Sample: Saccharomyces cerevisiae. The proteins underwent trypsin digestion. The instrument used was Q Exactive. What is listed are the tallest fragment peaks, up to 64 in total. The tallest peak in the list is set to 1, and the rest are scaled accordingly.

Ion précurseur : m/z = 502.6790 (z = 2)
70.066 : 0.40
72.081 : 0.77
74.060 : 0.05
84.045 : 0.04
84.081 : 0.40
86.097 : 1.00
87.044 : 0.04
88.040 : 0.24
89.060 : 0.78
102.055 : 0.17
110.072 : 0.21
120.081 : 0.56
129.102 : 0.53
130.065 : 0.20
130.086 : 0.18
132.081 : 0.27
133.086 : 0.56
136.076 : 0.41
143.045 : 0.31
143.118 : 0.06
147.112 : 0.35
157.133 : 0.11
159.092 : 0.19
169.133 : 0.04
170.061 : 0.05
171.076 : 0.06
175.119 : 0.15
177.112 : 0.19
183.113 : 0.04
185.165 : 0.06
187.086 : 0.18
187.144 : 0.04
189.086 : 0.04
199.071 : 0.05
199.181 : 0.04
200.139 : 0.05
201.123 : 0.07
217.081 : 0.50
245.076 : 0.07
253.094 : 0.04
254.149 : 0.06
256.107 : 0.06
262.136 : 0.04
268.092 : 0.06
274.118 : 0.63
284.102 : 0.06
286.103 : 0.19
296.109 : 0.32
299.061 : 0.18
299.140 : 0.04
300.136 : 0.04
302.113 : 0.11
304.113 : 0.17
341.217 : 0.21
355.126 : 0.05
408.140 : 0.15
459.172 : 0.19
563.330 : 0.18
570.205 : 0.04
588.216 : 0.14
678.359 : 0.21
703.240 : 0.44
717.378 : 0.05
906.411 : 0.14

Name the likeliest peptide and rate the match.
DWDEYC[Methylthio]K, secure

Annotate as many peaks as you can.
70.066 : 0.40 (?)
72.081 : 0.77 (?)
74.060 : 0.05 (?)
84.045 : 0.04 (immonium E-H2O)
84.081 : 0.40 (immonium K-NH3)
86.097 : 1.00 (?)
87.044 : 0.04 (?)
88.040 : 0.24 (a1)
89.060 : 0.78 (?)
102.055 : 0.17 (immonium E)
110.072 : 0.21 (?)
120.081 : 0.56 (?)
129.102 : 0.53 (y1-H2O)
130.065 : 0.20 (?)
130.086 : 0.18 (y1-NH3)
132.081 : 0.27 (?)
133.086 : 0.56 (?)
136.076 : 0.41 (immonium Y)
143.045 : 0.31 (?)
143.118 : 0.06 (?)
147.112 : 0.35 (y1)
157.133 : 0.11 (?)
159.092 : 0.19 (immonium W)
169.133 : 0.04 (?)
170.061 : 0.05 (?)
171.076 : 0.06 (?)
175.119 : 0.15 (?)
177.112 : 0.19 (?)
183.113 : 0.04 (?)
185.165 : 0.06 (?)
187.086 : 0.18 (?)
187.144 : 0.04 (?)
189.086 : 0.04 (?)
199.071 : 0.05 (?)
199.181 : 0.04 (?)
200.139 : 0.05 (?)
201.123 : 0.07 (?)
217.081 : 0.50 (?)
245.076 : 0.07 (?)
253.094 : 0.04 (?)
254.149 : 0.06 (?)
256.107 : 0.06 (?)
262.136 : 0.04 (?)
268.092 : 0.06 (?)
274.118 : 0.63 (a2)
284.102 : 0.06 (b2-H2O)
286.103 : 0.19 (?)
296.109 : 0.32 (y2)
299.061 : 0.18 (?)
299.140 : 0.04 (?)
300.136 : 0.04 (?)
302.113 : 0.11 (b2)
304.113 : 0.17 (?)
341.217 : 0.21 (?)
355.126 : 0.05 (?)
408.140 : 0.15 (internal DEY)
459.172 : 0.19 (y3)
563.330 : 0.18 (?)
570.205 : 0.04 (y4-H2O)
588.216 : 0.14 (y4)
678.359 : 0.21 (?)
703.240 : 0.44 (y5)
717.378 : 0.05 (?)
906.411 : 0.14 (?)

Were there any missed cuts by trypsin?
None present.